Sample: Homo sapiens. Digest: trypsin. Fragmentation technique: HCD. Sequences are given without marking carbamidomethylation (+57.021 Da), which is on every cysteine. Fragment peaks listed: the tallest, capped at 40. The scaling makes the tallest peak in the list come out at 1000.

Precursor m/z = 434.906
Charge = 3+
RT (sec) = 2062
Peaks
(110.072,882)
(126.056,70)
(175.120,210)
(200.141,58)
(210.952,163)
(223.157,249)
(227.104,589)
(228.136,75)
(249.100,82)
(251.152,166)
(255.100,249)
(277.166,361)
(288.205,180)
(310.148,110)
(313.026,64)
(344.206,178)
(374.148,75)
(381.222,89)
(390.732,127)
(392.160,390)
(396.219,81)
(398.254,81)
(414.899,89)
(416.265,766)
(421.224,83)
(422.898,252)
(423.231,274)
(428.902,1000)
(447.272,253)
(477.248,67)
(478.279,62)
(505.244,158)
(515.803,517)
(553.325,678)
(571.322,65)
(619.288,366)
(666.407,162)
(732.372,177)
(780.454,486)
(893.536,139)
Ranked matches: {"(+42.01)-TEHINIHQLR": 0.99}
Modified residues: acetylation on the N-terminus
Formula: C56H91N19O17
Calculated mass: 1301.6840 Da
Bond coverage: 8 of 9
Organism: Homo sapiens
Neutral mass: 1301.696 Da
Stretches of unproven order: T1-E2
Peak annotations: 110.07 -> immonium H; 175.12 -> y1+; 200.14 -> int IN-CO; 223.16 -> int HI-CO; 228.14 -> int IN; 251.15 -> int HI; 255.10 -> b2-H2O+; 277.17 -> y4++; 288.21 -> y2+; 310.15 -> b5-H2O++; 344.21 -> y8+++; 390.73 -> y6++; 392.16 -> b3-H2O+; 398.25 -> y3-H2O+; 416.27 -> y3+; 428.90 -> parent-H2O+++; 447.27 -> y7++; 478.28 -> int HINI; 505.24 -> b4-H2O+; 515.80 -> y8++; 553.33 -> y4+; 571.32 -> y9-H2O++; 619.29 -> b5-H2O+; 666.41 -> y5+; 732.37 -> b6-H2O+; 780.45 -> y6+; 893.54 -> y7+